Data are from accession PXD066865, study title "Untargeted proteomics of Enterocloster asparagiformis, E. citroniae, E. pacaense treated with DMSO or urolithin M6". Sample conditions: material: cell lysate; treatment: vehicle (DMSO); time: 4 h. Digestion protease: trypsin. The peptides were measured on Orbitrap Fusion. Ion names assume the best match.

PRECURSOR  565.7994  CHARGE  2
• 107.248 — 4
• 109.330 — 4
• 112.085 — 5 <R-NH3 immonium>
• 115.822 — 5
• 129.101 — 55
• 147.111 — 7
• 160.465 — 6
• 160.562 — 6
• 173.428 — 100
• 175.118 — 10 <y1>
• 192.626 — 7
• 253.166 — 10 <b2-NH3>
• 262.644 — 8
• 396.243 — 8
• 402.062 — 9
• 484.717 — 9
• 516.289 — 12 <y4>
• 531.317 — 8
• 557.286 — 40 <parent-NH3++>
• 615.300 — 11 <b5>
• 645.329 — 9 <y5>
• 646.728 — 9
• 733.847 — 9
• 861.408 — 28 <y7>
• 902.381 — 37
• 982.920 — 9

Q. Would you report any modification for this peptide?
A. No, there is none to report.

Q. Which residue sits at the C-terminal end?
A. Arginine (R)

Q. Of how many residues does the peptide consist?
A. Residues: 9.

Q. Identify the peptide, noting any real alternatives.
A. LRSEEVQNR (near certain)